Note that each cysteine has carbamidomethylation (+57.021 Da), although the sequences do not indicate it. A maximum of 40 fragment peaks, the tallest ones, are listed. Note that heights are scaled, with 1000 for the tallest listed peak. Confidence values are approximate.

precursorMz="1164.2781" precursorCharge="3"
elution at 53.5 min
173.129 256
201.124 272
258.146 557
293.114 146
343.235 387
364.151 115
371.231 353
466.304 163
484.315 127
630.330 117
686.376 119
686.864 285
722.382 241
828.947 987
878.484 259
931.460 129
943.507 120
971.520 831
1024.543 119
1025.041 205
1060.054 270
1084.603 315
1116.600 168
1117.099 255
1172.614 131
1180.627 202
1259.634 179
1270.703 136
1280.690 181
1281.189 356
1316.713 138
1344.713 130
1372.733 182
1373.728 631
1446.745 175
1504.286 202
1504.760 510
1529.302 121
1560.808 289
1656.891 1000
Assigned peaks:
y9: 971.520
y10 +L: 1084.603
y12 +SV: 1270.703
y13^2 +T: 686.376
y16 +PTS: 1656.891
y16^2: 828.947
y17^2 +V: 878.484
y19^2 +YE: 1024.543
y20^2 +A: 1060.054
y21^2 +I: 1116.600
y22^2 +Q: 1180.627
y24^2 +SL: 1280.690
y26^2 +GA: 1344.713
y28^2 +M[+15.9949]G: 1446.745
y30^2 +LD: 1560.808
b2 +TV: 201.124
b3 +G: 258.146
b4 +I: 371.231
b5 +L: 484.315
b10: 931.460
b13 +SLQ: 1259.634
b14 +I: 1372.733
b5-H2O: 466.304
a2: 173.129
a4: 343.235
int. YE: 293.114
int. AYE: 364.151
y19^2 13C: 1025.041
y21^2 13C: 1117.099
y24^2 13C: 1281.189
Suggested sequence: TVGILDM[+15.9949]GGASLQIAYEVPTSTSVLPAKQEEAAK
Conf.: firm
Close rivals: none close
Molecular formula: C152H252N38O53S
Monoisotopic mass: 3489.7913 Da
Error: +6.1 ppm
Intensity explained: 78%
From protein: Ectonucleoside triphosphate diphosphohydrolase 7 (ENTPD7, Q9NQZ7)
Taxon: Homo sapiens
Neutral mass: 3489.812 Da
Residues the ladder does not order: T1-V2, M7-G8, G9-A10, S11-L12, Y16-E17, P19-S21, S23-V24, P26-K34

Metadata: Taxonomy: Homo sapiens. The digestion used trypsin. These are HCD spectra.